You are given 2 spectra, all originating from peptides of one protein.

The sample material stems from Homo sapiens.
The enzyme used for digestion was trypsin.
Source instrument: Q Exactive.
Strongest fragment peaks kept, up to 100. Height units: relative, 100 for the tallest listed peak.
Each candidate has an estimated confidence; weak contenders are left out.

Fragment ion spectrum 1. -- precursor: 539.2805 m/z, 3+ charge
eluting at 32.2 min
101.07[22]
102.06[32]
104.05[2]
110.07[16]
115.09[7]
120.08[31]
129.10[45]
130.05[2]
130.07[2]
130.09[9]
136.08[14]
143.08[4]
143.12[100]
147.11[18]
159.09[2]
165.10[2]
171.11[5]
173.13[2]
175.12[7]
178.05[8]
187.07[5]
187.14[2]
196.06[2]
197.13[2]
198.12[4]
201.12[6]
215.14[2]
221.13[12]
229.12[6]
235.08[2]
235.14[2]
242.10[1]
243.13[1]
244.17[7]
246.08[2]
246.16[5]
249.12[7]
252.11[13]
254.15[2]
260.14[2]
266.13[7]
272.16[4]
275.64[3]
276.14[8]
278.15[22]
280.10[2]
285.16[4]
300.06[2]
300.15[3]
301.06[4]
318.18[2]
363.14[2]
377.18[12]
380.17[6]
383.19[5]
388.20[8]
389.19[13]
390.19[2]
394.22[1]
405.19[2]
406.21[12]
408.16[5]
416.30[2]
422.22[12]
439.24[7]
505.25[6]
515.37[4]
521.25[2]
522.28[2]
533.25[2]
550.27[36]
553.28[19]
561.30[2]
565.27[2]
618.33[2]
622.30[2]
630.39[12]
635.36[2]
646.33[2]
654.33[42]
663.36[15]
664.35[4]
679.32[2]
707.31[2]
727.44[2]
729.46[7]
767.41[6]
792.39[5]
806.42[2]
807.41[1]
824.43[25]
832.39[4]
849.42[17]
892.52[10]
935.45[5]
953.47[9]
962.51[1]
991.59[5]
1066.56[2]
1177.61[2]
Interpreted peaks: 147.11 -> y1 +K; 278.15 -> y2 +M; 406.21 -> y3 +Q; 553.28 -> y4 +F; 654.33 -> y5 +T; 767.41 -> y6 +L; 824.43 -> y7 +G; 953.47 -> y8 +E; 1066.56 -> y9 +L; 171.11 -> b1 +(cam)-L; 285.16 -> b2 +N; 422.22 -> b3 +H; 550.27 -> b4 +Q; 275.64 -> b4++; 663.36 -> b5 +L; 792.39 -> b6 +E; 849.42 -> b7 +G; 962.51 -> b8 +L; 129.10 -> y1-H2O; 130.09 -> y1-NH3; 260.14 -> y2-H2O; 388.20 -> y3-H2O; 389.19 -> y3-NH3; 806.42 -> y7-H2O; 807.41 -> y7-NH3; 405.19 -> b3-NH3; 533.25 -> b4-NH3; 646.33 -> b5-NH3; 832.39 -> b7-NH3; 143.12 -> a1; 394.22 -> a3; 522.28 -> a4; 635.36 -> a5; 187.07 -> int(EG); 187.14 -> int(LT-CO); 197.13 -> int(LT-H2O); 215.14 -> int(LT); 221.13 -> int(TF-CO); 243.13 -> int(LE); 249.12 -> int(TF); 252.11 -> int(NH); 254.15 -> int(GLT-H2O); 266.13 -> int(HQ); 272.16 -> int(GLT); 276.14 -> int(FQ); 300.15 -> int(LEG); 377.18 -> int(TFQ); 380.17 -> int(NHQ); 101.07 -> Imm-Q; 102.06 -> Imm-E; 104.05 -> Imm-M; 110.07 -> Imm-H; 120.08 -> Imm-F
Assignment: (cam)-LNHQLEGLTFQMK (confidence 0.90)

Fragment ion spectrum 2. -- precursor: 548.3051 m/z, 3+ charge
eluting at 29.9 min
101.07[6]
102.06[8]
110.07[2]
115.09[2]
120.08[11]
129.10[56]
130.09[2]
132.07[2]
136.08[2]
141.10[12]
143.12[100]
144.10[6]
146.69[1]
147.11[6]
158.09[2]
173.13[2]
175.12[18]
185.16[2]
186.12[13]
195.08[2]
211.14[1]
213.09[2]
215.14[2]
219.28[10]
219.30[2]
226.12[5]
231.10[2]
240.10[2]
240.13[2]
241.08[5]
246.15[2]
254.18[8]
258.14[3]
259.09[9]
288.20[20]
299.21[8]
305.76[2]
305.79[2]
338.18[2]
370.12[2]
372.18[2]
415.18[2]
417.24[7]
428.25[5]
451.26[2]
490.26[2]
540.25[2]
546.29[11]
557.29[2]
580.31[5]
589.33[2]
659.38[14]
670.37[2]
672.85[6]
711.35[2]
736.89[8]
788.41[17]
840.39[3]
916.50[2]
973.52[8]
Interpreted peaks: 175.12 -> y1 +R; 288.20 -> y2 +L; 417.24 -> y3 +E; 546.29 -> y4 +E; 659.38 -> y5 +L; 788.41 -> y6 +E; 916.50 -> y7 +K; 973.52 -> y8 +G; 672.85 -> y11++ +EEI; 736.89 -> y12++ +K; 299.21 -> b2 +(cam)-LK; 428.25 -> b3 +E; 557.29 -> b4 +E; 670.37 -> b5 +I; 158.09 -> y1-NH3; 141.10 -> b2-H2O++; 143.12 -> a1; 186.12 -> int(GK); 231.10 -> int(EE-CO); 240.13 -> int(KE-H2O); 241.08 -> int(EE-H2O); 258.14 -> int(KE); 259.09 -> int(EE); 372.18 -> int(EEI); 102.06 -> Imm-E
Assignment: (cam)-LKEEIGKELEELR (confidence 0.85)

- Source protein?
  Apolipoprotein A-IV (APOA4, P06727).

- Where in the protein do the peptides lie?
  LKEEIGKELEELR (98-110), LNHQLEGLTFQMK (234-246).

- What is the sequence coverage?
  The protein has 396 residues and they cover 26 of them (7%).